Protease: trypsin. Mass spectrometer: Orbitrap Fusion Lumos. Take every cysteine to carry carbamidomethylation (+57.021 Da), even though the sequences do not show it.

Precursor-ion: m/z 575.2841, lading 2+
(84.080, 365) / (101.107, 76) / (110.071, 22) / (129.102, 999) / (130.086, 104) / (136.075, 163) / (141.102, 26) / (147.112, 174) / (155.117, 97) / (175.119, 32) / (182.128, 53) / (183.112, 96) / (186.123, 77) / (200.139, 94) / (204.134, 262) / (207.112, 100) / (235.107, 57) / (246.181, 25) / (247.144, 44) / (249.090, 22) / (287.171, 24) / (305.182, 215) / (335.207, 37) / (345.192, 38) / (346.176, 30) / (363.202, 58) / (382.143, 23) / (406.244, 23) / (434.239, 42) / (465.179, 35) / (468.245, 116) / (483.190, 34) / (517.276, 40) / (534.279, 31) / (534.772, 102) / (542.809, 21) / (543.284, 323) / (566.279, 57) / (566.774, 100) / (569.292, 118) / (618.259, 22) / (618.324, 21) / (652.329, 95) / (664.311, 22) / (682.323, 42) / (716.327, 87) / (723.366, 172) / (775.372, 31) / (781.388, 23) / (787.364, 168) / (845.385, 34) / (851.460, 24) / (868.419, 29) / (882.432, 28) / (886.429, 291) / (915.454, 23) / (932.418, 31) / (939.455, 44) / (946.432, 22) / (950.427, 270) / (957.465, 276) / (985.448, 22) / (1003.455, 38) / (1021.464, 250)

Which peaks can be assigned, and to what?
147.112 -> y_1+ +K, 204.134 -> y_2+ +G, 305.182 -> y_3+ +T, 468.245 -> y_4+ +Y, 569.292 -> y_5+ +T, 716.327 -> y_6+ +M[Oxidation], 787.364 -> y_7+ +A, 950.427 -> y_8+ +Y, 1021.464 -> y_9+ +A, 200.139 -> b_2+ +KA, 363.202 -> b_3+ +Y, 434.239 -> b_4+ +A, 682.323 -> b_6+ +M[Oxidation]T, 845.385 -> b_7+ +Y, 946.432 -> b_8+ +T, 1003.455 -> b_9+ +G, 129.102 -> y_1-H2O+, 130.086 -> y_1-NH3+, 186.123 -> y_2-H2O+, 287.171 -> y_3-H2O+, 652.329 -> y_6-CH4SO+, 723.366 -> y_7-CH4SO+, 886.429 -> y_8-CH4SO+, 932.418 -> y_8-H2O+, 957.465 -> y_9-CH4SO+, 182.128 -> b_2-H2O+, 183.112 -> b_2-NH3+, 345.192 -> b_3-H2O+, 346.176 -> b_3-NH3+, 517.276 -> b_5-CH4SO+, 618.324 -> b_6-CH4SO+, 664.311 -> b_6-H2O+, 781.388 -> b_7-CH4SO+, 882.432 -> b_8-CH4SO+, 939.455 -> b_9-CH4SO+, 985.448 -> b_9-H2O+, 101.107 -> a_1+, 335.207 -> a_3+, 406.244 -> a_4+, 543.284 -> p-CH4SO++, 566.279 -> p-H2O++, 566.774 -> p-NH3++, 207.112 -> internal AY-CO, 235.107 -> internal AY, 249.090 -> internal M[Oxidation]T, 382.143 -> internal YAM[Oxidation], 483.190 -> internal YAM[Oxidation]T, 84.080 -> immonium K-NH3, 136.075 -> immonium Y

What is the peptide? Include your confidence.
- KAYAM[Oxidation]TYTGK: 0.99

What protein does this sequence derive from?
Lipocalin-like domain-containing protein (CLI71_04135, A0A2A6EGU0), residues 124 to 133 (not unique: other genes encoding it, 6).

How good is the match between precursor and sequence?
theoretical_mz=575.2841; error=0.0 ppm.